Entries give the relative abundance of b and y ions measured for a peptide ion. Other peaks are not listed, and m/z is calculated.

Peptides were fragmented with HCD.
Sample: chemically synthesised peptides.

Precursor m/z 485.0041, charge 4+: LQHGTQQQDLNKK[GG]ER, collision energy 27
175.119 ... 0.06 y1 / 242.150 ... 0.06 b2 / 269.143 ... 0.06 b5 2+ / 273.653 ... 0.01 y3 2+ / 304.162 ... 0.10 y2 / 333.172 ... 0.21 b6 2+ / 337.701 ... 0.07 y4 2+ / 379.209 ... 0.07 b3
382.207 ... 0.02 y8 3+ / 394.722 ... 0.13 y5 2+ / 397.201 ... 0.18 b7 2+ / 424.893 ... 0.06 y9 3+ / 436.230 ... 0.04 b4 / 451.264 ... 0.44 y6 2+ / 461.230 ... 0.09 b8 2+ / 467.580 ... 0.03 y10 3+
508.778 ... 1.00 y7 2+ / 518.744 ... 0.08 b9 2+ / 520.269 ... 0.04 y12 3+ / 537.278 ... 0.19 b5 / 546.299 ... 0.20 y3 / 565.956 ... 0.23 y13 3+ / 572.807 ... 0.90 y8 2+ / 608.642 ... 0.11 y14 3+
636.836 ... 0.52 y9 2+ / 665.337 ... 0.23 b6 / 674.394 ... 0.08 y4 / 700.866 ... 0.05 y10 2+ / 751.390 ... 0.01 y11 2+ / 779.900 ... 0.06 y12 2+ / 788.437 ... 0.08 y5 / 793.395 ... 0.08 b7
901.521 ... 0.02 y6 / 1016.548 ... 0.02 y7

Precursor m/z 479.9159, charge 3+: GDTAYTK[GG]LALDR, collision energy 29
173.056 ... 0.08 b2 / 175.119 ... 0.27 y1 / 237.637 ... 0.03 y4 2+ / 274.103 ... 0.11 b3 / 290.146 ... 0.16 y2 / 345.140 ... 0.05 b4 / 403.230 ... 0.47 y3 / 415.248 ... 0.10 y6 2+
465.772 ... 0.15 y7 2+ / 474.267 ... 1.00 y4 / 508.204 ... 0.03 b5 / 547.304 ... 0.16 y8 2+ / 582.822 ... 0.03 y9 2+ / 587.351 ... 0.67 y5 / 633.346 ... 0.04 y10 2+ / 829.489 ... 0.16 y6
851.389 ... 0.07 b7 / 930.537 ... 0.13 y7 / 1093.600 ... 0.04 y8

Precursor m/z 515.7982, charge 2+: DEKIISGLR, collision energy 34
175.119 ... 0.33 y1 / 245.077 ... 0.11 b2 / 288.203 ... 0.02 y2 / 345.224 ... 0.14 y3 / 373.172 ... 0.15 b3 / 393.763 ... 0.43 y7 2+ / 432.257 ... 0.49 y4 / 458.285 ... 0.15 y8 2+
486.256 ... 0.26 b4 / 545.341 ... 1.00 y5 / 599.340 ... 0.03 b5 / 658.425 ... 0.67 y6 / 786.520 ... 0.12 y7